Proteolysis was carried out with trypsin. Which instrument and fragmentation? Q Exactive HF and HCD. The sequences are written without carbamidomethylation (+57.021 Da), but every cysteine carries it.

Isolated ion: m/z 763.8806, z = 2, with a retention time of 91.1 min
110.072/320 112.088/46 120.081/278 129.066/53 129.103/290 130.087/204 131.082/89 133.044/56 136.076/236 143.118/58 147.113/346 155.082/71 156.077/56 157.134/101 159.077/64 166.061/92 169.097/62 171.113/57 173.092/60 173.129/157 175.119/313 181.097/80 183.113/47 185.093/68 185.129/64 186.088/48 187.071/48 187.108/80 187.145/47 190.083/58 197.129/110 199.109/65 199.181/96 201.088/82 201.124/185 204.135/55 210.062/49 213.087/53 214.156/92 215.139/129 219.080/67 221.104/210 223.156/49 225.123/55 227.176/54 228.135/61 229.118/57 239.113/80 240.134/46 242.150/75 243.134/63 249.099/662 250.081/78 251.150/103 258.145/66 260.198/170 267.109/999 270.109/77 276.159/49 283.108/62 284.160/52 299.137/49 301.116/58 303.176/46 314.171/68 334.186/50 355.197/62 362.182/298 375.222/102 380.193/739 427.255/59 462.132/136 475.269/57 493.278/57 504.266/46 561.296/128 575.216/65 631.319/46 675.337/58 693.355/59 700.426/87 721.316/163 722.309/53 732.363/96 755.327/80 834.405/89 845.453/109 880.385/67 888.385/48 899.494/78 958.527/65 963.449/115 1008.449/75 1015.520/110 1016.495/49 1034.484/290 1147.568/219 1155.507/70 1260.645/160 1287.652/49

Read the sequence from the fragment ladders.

Given a precursor m/z of 763.8806 and a charge of 2+, the neutral mass equals 1525.747 Da.

y series from the C-terminal end, starting value H2O + H+ (19.018):
y1 147.113: +128.095 = K
y2 260.198: +113.085 = L/I
y3 375.222: +115.024 = D
y4 504.266: +129.044 = E
y5 561.296: +57.030 = G
y6 721.316: +160.020 = C(+57.02)
y7 834.405: +113.089 = L/I
y8 963.449: +129.044 = E
y9 1034.484: +71.035 = A
y10 1147.568: +113.084 = L/I
y11 1260.645: +113.077 = L/I
How far from the last y ion to MH+? 266.11 = a gap (could be E + H, in either order)

b ions: N-terminus first, starting mass one proton (1.007):
b2 267.109: +266.102 = a gap (could be E + H, in either order)
b3 380.193: +113.084 = L/I
b4 493.278: +113.085 = L/I
b6 693.355: +200.077 = a gap (could be A + E, in either order)

Result: <gap 266.102>LLAELCGEDLK, incomplete where a mass is shown. L stands for leucine or isoleucine, which have the same mass.

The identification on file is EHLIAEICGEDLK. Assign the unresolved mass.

Gap 266.102 -> EH (266.102)
Peptide mass: 1525.745 Da (calculated).

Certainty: secure, 99%
Labelled peaks:
110.072: Imm-H
129.103: y_1-18
130.087: y_1-17
133.044: Imm-C(cam)
147.113: y_1
157.134: int. IA-28
159.077: int. GE-28
173.092: int. AE-28
185.129: int. IA
187.071: int. GE
199.181: int. LI-28
201.088: int. AE
201.124: int. DL-28
215.139: int. EI-28
223.156: int. HL-28
225.123: int. EI-18
227.176: int. LI
229.118: int. DL
239.113: a_2
243.134: int. EI
249.099: b_2-18
251.150: int. HL
260.198: y_2
267.109: b_2
314.171: int. IAE
362.182: b_3-18
375.222: y_3
380.193: b_3
427.255: int. LIAE
462.132: int. CGED
475.269: b_4-18
493.278: b_4
504.266: y_4
561.296: y_5
675.337: b_6-18
693.355: b_6
721.316: y_6
834.405: y_7
963.449: y_8
1034.484: y_9
1147.568: y_10
1260.645: y_11